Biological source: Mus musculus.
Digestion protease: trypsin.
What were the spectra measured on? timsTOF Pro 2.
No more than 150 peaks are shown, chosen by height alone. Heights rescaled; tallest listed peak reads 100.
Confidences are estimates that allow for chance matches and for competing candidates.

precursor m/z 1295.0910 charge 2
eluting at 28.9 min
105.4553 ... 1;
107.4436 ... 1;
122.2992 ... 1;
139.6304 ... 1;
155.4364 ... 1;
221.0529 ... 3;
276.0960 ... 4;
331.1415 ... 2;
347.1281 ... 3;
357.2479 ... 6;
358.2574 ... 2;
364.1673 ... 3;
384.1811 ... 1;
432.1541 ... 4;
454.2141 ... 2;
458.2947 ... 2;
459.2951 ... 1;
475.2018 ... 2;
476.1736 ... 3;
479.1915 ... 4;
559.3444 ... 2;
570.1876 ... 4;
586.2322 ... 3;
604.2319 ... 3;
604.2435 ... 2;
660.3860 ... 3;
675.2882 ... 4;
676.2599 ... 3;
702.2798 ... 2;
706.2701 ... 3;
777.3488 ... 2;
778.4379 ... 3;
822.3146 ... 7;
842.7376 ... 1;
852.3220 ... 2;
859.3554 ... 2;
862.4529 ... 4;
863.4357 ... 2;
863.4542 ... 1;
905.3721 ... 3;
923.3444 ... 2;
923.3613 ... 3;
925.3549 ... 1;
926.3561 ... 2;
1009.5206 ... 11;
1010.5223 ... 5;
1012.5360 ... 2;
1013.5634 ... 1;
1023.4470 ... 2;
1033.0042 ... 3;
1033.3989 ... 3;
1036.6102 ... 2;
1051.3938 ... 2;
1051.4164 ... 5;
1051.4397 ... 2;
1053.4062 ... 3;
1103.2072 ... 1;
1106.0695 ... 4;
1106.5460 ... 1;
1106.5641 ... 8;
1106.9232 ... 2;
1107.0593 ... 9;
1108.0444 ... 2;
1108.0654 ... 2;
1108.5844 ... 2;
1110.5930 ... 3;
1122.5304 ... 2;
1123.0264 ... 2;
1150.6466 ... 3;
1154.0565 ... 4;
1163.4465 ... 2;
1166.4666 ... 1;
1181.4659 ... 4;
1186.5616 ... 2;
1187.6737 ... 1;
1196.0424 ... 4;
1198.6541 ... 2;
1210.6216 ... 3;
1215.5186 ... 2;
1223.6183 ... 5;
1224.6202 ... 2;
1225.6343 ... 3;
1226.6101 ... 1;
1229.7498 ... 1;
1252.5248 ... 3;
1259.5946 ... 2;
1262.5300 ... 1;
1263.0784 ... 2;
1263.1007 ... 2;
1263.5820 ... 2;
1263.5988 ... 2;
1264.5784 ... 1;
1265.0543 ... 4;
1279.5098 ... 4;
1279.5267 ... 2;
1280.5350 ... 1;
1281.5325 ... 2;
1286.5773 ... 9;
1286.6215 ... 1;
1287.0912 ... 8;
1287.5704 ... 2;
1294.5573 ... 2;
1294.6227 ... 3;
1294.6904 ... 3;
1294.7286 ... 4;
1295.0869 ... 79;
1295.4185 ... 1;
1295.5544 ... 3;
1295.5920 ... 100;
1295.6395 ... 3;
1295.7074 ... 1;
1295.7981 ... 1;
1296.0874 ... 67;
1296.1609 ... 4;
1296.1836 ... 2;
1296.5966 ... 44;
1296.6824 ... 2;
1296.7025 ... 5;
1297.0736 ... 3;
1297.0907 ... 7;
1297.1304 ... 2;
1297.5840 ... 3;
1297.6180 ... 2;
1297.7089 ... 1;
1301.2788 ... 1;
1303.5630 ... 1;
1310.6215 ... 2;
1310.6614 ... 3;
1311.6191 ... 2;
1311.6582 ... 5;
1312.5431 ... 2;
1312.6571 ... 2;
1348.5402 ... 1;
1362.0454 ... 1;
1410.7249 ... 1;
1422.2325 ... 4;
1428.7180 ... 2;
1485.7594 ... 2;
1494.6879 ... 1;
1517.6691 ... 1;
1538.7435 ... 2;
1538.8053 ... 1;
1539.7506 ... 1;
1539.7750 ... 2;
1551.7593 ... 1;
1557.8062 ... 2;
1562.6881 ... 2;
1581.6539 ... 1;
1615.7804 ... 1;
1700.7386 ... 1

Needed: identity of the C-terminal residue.
Lysine, K.

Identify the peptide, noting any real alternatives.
{"AQM(+15.99)QEAM(+15.99)TQEVSDVFSDTTTPIK": "99%"}

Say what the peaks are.
  1295.5920 parent++ iso1
  1295.0869 parent++
  1009.5206 y9
  1286.5773 parent-NH3++
  822.3146 b7
  357.2479 y3
  1010.5223 y9 iso1
  1051.4164 b9
  1223.6183 y11
  862.4529 y8
  675.2882 b6
  923.3613 b8
  1225.6343 y11 iso2
  586.2322 b5-H2O
  1310.6614 y12
  660.3860 y6
  1033.3989 b9-H2O
  475.2018 b4
  1108.5844 y10
  1224.6202 y11 iso1
  458.2947 y4
  1259.5946 y22++
  559.3444 y5
  604.2435 b5
  1163.4465 b10-NH3
  1279.5267 b11
  1538.7435 y14
  459.2951 y4 iso1
  1539.7506 y14 iso1
  863.4542 y8 iso1
  1348.5402 b12-H2O
  1280.5350 b11 iso1

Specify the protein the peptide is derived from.
Vinculin (Vcl, Q64727), residues 585 to 607.

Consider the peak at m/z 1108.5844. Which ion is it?
At m/z 1108.5844 the ion is y10, which denotes the last 10 residues (VFSDTTTPIK), charge 1+.